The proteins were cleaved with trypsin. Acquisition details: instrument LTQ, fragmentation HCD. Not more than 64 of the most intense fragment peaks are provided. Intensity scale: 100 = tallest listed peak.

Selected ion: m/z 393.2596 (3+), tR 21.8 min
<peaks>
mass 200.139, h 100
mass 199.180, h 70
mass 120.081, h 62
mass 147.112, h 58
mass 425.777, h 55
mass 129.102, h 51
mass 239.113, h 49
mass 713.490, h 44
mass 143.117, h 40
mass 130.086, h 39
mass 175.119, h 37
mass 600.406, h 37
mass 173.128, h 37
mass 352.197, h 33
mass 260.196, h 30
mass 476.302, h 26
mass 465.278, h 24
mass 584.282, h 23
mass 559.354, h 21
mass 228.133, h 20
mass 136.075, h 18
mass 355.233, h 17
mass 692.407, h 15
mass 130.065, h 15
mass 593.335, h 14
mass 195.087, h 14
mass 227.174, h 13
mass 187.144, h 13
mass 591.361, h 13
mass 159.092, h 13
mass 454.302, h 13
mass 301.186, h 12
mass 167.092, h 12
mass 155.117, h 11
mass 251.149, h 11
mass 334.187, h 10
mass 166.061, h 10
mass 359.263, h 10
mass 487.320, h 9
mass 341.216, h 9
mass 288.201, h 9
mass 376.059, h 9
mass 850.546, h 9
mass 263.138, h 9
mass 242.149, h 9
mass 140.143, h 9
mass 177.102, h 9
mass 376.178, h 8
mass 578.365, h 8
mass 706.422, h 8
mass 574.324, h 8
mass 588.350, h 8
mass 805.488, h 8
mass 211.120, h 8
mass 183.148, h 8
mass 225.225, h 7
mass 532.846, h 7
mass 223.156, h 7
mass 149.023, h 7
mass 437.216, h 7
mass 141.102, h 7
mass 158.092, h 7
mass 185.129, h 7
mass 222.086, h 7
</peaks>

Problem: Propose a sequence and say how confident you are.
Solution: LITHIIQVLK (99%)

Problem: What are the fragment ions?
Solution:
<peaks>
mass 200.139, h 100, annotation ?
mass 199.180, h 70, annotation a2
mass 120.081, h 62, annotation ?
mass 147.112, h 58, annotation y1
mass 425.777, h 55, annotation y7^2+
mass 129.102, h 51, annotation y1-18
mass 239.113, h 49, annotation ?
mass 713.490, h 44, annotation y6
mass 143.117, h 40, annotation ?
mass 130.086, h 39, annotation y1-17
mass 175.119, h 37, annotation ?
mass 600.406, h 37, annotation y5
mass 173.128, h 37, annotation ?
mass 352.197, h 33, annotation internal ITH
mass 260.196, h 30, annotation y2
mass 476.302, h 26, annotation y8^2+
mass 465.278, h 24, annotation b4
mass 584.282, h 23, annotation ?
mass 559.354, h 21, annotation ?
mass 228.133, h 20, annotation ?
mass 136.075, h 18, annotation ?
mass 355.233, h 17, annotation internal IIQ
mass 692.407, h 15, annotation ?
mass 130.065, h 15, annotation ?
mass 593.335, h 14, annotation ?
mass 195.087, h 14, annotation ?
mass 227.174, h 13, annotation b2
mass 187.144, h 13, annotation ?
mass 591.361, h 13, annotation ?
mass 159.092, h 13, annotation ?
mass 454.302, h 13, annotation internal IIQV
mass 301.186, h 12, annotation ?
mass 167.092, h 12, annotation ?
mass 155.117, h 11, annotation ?
mass 251.149, h 11, annotation ?
mass 334.187, h 10, annotation internal ITH-18
mass 166.061, h 10, annotation ?
mass 359.263, h 10, annotation y3
mass 487.320, h 9, annotation y4
mass 341.216, h 9, annotation internal IQV
mass 288.201, h 9, annotation ?
mass 376.059, h 9, annotation ?
mass 850.546, h 9, annotation y7
mass 263.138, h 9, annotation ?
mass 242.149, h 9, annotation ?
mass 140.143, h 9, annotation ?
mass 177.102, h 9, annotation ?
mass 376.178, h 8, annotation ?
mass 578.365, h 8, annotation b5
mass 706.422, h 8, annotation ?
mass 574.324, h 8, annotation ?
mass 588.350, h 8, annotation ?
mass 805.488, h 8, annotation ?
mass 211.120, h 8, annotation ?
mass 183.148, h 8, annotation ?
mass 225.225, h 7, annotation ?
mass 532.846, h 7, annotation y9^2+
mass 223.156, h 7, annotation ?
mass 149.023, h 7, annotation ?
mass 437.216, h 7, annotation ?
mass 141.102, h 7, annotation ?
mass 158.092, h 7, annotation ?
mass 185.129, h 7, annotation ?
mass 222.086, h 7, annotation ?
</peaks>

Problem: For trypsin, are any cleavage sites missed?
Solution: It has none.

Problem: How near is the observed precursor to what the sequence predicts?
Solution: The computed m/z is 393.2604; the error is therefore -2.1 ppm.

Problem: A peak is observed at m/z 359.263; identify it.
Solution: Peak at m/z 359.263, assigned y3: the last 3 residues (VLK), charge 1+.